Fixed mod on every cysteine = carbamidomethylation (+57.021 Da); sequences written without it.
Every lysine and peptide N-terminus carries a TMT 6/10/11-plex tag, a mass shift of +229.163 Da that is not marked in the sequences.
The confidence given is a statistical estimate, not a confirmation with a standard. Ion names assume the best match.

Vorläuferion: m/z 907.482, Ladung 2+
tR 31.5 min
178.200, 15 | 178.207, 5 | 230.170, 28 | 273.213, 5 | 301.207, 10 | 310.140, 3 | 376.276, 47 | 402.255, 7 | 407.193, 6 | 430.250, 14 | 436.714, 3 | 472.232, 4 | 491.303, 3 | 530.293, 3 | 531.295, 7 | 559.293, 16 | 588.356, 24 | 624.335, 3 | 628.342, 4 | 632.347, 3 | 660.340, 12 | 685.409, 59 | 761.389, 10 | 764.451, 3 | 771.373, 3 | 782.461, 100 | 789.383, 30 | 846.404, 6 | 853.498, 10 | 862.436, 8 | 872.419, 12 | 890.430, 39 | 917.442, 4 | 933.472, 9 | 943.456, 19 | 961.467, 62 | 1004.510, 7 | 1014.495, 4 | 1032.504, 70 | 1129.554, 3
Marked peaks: y1 +K 376.276, y2 +D 491.303, y3 +P 588.356, y4 +P 685.409, y5 +P 782.461, y6 +A 853.498, y10++ 628.342, b1 +A 301.207, b2 +E 430.250, b3 +E 559.293, b4 +T 660.340, b5 +E 789.383, b6 +T 890.430, b7 +A 961.467, b8 +A 1032.504, b9 +P 1129.554, y5-H2O 764.451, b5-H2O 771.373, b6-H2O 872.419, b7-H2O 943.456, b8-H2O 1014.495, a1 273.213, a2 402.255, a3 531.295, a4 632.347, a5 761.389, a6 862.436, a7 933.472, a8 1004.510, internal PPD 310.140, internal PPPD 407.193, intact tag 230.170
Ranked matches:
#1 AEETETAAPPPDK [near certain]
Modifications: only the fixed ones | Elemental formula: C73[13C]8H130N16[15N]2O28 | Monoisotopic mass: 1812.9511 Da | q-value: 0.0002 | Organism: Mus musculus | Neutral mass: 1812.949 Da | Order not fixed by the main ion series: none

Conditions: Organism of origin: Mus musculus. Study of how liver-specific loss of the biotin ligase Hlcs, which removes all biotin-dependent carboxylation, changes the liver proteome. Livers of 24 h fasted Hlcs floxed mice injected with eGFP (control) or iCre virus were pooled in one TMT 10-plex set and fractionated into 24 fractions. Conditions of this sample: run type: fraction series; material: liver; genotype: Hlcs floxed; time: 24 h fasted; tmt mix: eGFP-injected control and iCre-injected Hlcs liver knockout; fraction: 4. The enzyme used for digestion was trypsin. Instrument: Orbitrap Fusion Lumos, HCD.